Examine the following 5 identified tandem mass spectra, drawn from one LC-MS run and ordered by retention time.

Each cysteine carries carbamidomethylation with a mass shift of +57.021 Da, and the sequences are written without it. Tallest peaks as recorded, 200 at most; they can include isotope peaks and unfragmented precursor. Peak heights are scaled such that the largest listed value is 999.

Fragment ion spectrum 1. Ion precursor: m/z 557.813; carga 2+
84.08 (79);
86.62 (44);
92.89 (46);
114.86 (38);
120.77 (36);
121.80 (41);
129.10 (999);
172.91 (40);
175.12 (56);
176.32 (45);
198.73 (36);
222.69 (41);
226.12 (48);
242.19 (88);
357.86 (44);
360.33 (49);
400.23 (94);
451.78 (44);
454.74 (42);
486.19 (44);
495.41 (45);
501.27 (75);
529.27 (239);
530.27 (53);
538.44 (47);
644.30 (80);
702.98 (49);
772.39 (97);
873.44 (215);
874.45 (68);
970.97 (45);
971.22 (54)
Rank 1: LKTKDEPQR 99%
PTMs: none; Intensity explained: 38%; Species: Homo sapiens; Order not fixed by the main ion series: P7-Q8
Fragment annotation: y4 529.27, y7 873.44, y6 772.39, y3 400.23, b2 242.19, y5 644.30, imm K-17 84.08, y8(2+) 501.27, y7 13C 874.45, y1 175.12, y4 13C 530.27

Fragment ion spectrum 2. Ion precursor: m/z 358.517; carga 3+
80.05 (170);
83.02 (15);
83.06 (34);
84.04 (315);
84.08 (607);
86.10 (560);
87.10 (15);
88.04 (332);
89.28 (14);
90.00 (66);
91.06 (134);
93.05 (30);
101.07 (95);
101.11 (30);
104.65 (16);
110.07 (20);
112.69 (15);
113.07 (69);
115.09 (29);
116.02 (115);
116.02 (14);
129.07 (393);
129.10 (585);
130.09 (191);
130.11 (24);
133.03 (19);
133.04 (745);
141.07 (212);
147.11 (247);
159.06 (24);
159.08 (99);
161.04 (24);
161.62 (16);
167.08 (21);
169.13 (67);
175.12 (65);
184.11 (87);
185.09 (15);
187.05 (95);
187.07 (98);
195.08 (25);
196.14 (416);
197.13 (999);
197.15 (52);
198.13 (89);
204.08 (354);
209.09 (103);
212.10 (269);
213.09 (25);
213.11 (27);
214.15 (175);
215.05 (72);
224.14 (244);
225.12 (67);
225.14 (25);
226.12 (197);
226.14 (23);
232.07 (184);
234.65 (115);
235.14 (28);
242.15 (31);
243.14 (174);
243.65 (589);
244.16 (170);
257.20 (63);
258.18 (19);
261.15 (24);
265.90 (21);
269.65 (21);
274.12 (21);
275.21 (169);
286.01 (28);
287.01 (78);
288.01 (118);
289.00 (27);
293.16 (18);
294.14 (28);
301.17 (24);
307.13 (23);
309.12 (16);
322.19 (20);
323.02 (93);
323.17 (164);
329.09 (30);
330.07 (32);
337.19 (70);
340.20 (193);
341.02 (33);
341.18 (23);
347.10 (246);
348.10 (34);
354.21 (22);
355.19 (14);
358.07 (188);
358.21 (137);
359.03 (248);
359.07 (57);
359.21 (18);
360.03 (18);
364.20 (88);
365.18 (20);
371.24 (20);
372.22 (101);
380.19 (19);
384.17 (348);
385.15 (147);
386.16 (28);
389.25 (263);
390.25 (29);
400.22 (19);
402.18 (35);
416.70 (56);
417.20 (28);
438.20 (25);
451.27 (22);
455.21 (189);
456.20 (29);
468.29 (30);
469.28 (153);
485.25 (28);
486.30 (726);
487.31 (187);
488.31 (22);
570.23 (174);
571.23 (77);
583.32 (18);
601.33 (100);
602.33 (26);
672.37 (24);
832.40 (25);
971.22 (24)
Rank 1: QICADPNKK 99%
PTMs: only the fixed ones; Intensity explained: 55%; Species: Homo sapiens; Order not fixed by the main ion series: Q1-I2
Fragment annotation: imm C(cam) 133.04, y4 486.30, imm K-17 84.08, y4(2+) 243.65, y1-18 129.10, imm L/I 86.10, b3-18 384.17, imm D 88.04, imm Q-17 84.04, y3 389.25, y1 147.11, int. CAD 347.10, b2-18 224.14, int. PNK 340.20, y1-17 130.09, b4-18 455.21, y4 13C 487.31, a2 214.15, b5-18 570.23, y4(2+) 13C 244.16, y2 275.21, y4-17 469.28, b3-17 385.15, y3-17 372.22, y5 601.33, a1 101.07, b5-18 13C 571.23, b2-17 225.12, y2-18 257.20, y7(2+) 416.70, b3 402.18, int. CAD 13C 348.10, b2 242.15, imm K 101.11, y4-18 468.29, y3 13C 390.25, y4-17(2+) 235.14, y7(2+) 13C 417.20, y5 13C 602.33, y7 832.40, b2-18 13C 225.14, y6 672.37, y5(2+) 301.17, y1-18 13C 130.11, y4 13C2 488.31, y3-18 371.24, y2-17 258.18, y5-18 583.32, imm L/I 13C 87.10

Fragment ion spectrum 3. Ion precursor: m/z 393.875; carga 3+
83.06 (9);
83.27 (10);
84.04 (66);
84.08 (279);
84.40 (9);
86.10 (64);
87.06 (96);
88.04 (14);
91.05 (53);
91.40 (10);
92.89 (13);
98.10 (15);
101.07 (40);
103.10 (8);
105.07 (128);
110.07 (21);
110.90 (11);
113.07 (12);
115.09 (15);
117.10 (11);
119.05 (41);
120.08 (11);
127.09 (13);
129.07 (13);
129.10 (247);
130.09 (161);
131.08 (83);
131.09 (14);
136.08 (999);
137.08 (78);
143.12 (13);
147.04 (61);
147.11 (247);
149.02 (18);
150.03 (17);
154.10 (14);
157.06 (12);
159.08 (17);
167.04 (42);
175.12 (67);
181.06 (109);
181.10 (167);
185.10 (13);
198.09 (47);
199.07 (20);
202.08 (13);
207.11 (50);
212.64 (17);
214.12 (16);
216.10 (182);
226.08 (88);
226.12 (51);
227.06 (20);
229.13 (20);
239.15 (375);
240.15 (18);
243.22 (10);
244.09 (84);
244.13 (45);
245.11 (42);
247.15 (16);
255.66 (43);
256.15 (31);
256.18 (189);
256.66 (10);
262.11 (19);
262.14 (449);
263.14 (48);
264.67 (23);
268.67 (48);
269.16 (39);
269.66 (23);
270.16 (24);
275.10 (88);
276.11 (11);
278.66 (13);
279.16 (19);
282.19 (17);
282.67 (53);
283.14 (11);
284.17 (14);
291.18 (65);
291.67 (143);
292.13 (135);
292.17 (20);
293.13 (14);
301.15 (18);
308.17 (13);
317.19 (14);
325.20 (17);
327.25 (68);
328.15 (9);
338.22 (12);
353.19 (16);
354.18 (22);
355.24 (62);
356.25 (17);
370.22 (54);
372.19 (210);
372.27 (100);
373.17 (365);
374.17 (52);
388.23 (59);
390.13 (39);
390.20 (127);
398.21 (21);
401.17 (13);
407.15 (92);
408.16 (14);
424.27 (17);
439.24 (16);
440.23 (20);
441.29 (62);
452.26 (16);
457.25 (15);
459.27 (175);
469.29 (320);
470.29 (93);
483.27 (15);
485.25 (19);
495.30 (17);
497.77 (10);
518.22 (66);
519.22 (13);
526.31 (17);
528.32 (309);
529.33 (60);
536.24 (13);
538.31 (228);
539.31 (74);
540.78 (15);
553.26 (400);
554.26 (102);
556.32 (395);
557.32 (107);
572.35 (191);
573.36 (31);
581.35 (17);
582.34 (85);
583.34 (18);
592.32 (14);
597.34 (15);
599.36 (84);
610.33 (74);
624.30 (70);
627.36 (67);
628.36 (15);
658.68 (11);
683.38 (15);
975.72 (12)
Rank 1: VRVNSAYQDK 99%
PTMs: none; Intensity explained: 70%; Species: Homo sapiens; Order not fixed by the main ion series: none
Fragment annotation: imm Y 136.08, y2 262.14, y4 553.26, b5 556.32, b2-17 239.15, y3-17 373.17, b4 469.29, a5 528.32, imm K-17 84.08, y1-18 129.10, y1 147.11, b5-18 538.31, y3-18 372.19, b2 256.18, int. QD-28 216.10, y1-17 130.09, int. YQ 292.13, y3 390.20, b5 13C 557.32, y4 13C 554.26, imm N 87.06, b4 13C 470.29, int. YQD 407.15, int. QD 244.09, a6 599.36, int. SA-28 131.08, imm Y 13C 137.08, b5-18 13C 539.31, b6-17 610.33, y5 624.30, a3 327.25, b6 627.36, imm Q-17 84.04, a4 441.29, b3 355.24, a5 13C 529.33, int. RVN 370.22, y3-17 13C 374.17, y2 13C 263.14, y2-18 244.13, y2-17 245.11, imm Q 101.07, b2-17 13C 240.15, int. SA 159.08, b3 13C 356.25, b4-17 452.26, int. VN 214.12, y9(2+) 540.78, b6 13C 628.36, y1-17 13C 131.09, int. YQ 13C 293.13, int. YQD 13C 408.16, imm D 88.04, b5(2+) 278.66, int. NS 202.08, b3-17 338.22

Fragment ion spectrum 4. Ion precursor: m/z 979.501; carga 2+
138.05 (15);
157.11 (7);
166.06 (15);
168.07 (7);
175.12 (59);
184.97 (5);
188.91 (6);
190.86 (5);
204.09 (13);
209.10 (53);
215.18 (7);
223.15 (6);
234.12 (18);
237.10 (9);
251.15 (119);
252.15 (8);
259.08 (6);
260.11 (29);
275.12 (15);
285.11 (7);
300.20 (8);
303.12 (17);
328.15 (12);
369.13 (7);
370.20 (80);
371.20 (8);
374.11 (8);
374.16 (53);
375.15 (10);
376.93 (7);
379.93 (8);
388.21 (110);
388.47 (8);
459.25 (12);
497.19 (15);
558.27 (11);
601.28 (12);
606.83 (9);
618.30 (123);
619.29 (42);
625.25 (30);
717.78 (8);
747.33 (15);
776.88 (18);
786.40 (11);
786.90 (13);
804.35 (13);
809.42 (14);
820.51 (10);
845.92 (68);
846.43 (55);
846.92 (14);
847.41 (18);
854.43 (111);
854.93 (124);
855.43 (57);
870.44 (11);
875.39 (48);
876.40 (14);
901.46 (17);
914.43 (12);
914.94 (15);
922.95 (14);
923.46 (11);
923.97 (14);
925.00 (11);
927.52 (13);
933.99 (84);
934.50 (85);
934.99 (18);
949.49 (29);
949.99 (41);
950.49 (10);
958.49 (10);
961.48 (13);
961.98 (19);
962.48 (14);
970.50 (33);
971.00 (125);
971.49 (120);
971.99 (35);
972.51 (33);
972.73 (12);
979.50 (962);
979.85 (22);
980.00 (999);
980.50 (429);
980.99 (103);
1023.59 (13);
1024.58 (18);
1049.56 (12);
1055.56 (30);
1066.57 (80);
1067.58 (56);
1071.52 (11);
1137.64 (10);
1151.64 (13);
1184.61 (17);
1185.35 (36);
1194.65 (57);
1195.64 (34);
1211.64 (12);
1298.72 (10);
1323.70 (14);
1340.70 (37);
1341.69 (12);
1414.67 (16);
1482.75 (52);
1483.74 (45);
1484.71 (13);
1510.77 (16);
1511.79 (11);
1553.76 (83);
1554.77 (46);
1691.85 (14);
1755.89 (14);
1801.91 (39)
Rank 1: LHHACQGAPVLRPSVCR 99%
PTMs: only the fixed ones; Intensity explained: 71%; Species: Homo sapiens; Order not fixed by the main ion series: C5-Q6, P9-V10, L11-R12, P13-C16
Fragment annotation: precursor(2+) 13C 980.00, precursor(2+) 979.50, precursor(2+) 13C2 980.50, precursor-17(2+) 971.00, y15(2+) 13C 854.93, y5 618.30, b2 251.15, y15(2+) 854.43, b3 388.21, precursor(2+) 13C3 980.99, y14-17 1553.76, y9-17 1066.57, b3-18 370.20, y15-17(2+) 845.92, y1 175.12, y11-17 1194.65, y15(2+) 13C2 855.43, int. HA 209.10, b8 875.39, y14-17 13C 1554.77, b12 1340.70, y11-17 13C 1195.64, precursor-18(2+) 970.50, b6 747.33, int. HACQ 497.19, int. HH 275.12, y16(2+) 922.95, y16(2+) 13C2 923.97, b8 13C 876.40, b7 804.35, b4 459.25, y16(2+) 13C 923.46, b10 1071.52, b3-18 13C 371.20, b2 13C 252.15, int. HAC 369.13, y1-18 157.11, a2 223.15

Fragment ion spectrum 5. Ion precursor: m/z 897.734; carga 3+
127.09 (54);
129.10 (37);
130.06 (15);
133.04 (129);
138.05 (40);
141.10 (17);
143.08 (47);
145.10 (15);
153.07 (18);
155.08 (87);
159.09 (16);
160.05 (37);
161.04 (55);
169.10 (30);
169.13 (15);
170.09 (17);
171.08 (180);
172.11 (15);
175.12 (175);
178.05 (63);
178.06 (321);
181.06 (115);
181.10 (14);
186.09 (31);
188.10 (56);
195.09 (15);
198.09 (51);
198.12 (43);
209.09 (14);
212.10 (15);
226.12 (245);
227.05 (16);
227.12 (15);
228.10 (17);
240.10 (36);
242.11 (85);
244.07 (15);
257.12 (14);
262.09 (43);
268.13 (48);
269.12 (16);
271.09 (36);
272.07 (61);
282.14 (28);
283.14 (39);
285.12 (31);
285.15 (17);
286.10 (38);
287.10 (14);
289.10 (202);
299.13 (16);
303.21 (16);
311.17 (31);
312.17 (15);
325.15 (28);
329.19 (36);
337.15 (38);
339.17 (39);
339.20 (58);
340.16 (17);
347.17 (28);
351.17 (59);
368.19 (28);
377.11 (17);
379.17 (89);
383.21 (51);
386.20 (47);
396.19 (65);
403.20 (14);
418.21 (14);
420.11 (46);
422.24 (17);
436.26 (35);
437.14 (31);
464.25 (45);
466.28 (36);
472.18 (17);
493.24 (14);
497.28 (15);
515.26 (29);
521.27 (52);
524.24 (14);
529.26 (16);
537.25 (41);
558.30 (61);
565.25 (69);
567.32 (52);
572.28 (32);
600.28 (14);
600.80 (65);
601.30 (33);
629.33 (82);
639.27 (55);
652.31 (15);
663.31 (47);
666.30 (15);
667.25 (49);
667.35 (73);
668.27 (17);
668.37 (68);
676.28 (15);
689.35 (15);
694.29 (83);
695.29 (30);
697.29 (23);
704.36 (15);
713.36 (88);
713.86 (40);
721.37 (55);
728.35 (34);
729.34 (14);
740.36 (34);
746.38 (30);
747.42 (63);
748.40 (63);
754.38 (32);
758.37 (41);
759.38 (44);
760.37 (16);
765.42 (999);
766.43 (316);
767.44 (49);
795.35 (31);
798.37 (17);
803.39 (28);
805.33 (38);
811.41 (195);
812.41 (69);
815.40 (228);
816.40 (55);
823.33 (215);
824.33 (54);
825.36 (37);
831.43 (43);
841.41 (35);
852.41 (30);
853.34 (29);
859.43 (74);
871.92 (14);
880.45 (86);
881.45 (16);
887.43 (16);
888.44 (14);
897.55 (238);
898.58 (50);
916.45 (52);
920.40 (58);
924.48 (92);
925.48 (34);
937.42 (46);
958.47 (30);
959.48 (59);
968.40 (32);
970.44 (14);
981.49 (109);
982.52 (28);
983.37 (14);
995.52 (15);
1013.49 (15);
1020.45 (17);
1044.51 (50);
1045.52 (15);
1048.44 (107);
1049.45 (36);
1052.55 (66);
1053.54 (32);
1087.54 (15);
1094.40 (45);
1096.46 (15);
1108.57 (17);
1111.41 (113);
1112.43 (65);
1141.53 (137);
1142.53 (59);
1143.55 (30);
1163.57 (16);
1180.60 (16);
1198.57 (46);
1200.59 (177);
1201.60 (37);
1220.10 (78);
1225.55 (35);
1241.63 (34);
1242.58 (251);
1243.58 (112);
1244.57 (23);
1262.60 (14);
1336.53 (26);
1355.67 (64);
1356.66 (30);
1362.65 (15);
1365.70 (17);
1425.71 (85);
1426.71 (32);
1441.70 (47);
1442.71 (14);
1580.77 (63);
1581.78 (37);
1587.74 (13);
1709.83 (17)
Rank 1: CQPSGHWEEPQITCTDPTTYKR 99%
PTMs: only the fixed ones; Intensity explained: 37%; Species: Homo sapiens; Order not fixed by the main ion series: C1-Q2, P3-H6, P10-Q11
Fragment annotation: y6 765.42, y6 13C 766.43, y10 1242.58, b2 289.10, y1 175.12, y9 1141.53, a1 133.04, b9 1111.41, y10 13C 1243.58, y8 981.49, int. PSGH 379.17, y7 880.45, int. PSG 242.11, int. PSGHWE 694.29, int. PSGHW 565.25, y5 668.37, y11 1355.67, y6-17 748.40, y6-18 747.42, y13 1580.77, b2-17 272.07, y9 13C 1142.53, int. PQI 339.20, a6 639.27, y4 567.32, y6(2+) 383.21, b6 667.25, b9-17 1094.40, y13 13C 1581.78, y3 466.28, b2-18 271.09, y10-17 1225.55, int. PSGHWE 13C 695.29, y9 13C2 1143.55, b7 853.34, b11 1336.53, y14 1709.83, int. CTD 377.11, y7 13C 881.45, y2 303.21, imm W 159.09, int. PQITC 600.28

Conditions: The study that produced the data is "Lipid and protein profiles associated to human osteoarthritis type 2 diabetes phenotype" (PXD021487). Sampled organism(s): Homo sapiens. Human articular cartilage from osteoarthritis patients with or without type 2 diabetes was profiled to find protein (and lipid) differences linked to the metabolic osteoarthritis/diabetes phenotype. The proteomic part uses label-free shotgun LC-MS/MS of cartilage digests. Cartilage proteins digested with trypsin; peptides trapped and separated on a PepMap C18 nano column (180 min acetonitrile gradient), Q Exactive positive mode DDA top-10; label-free quantification in Proteome Discoverer 2.2. The sample: material: cartilage tissue; clinical group: osteoarthritis; extract: tryptic peptide digest. Enzymatic digestion was performed using trypsin. The instrument was Q Exactive, and the fragmentation method was HCD.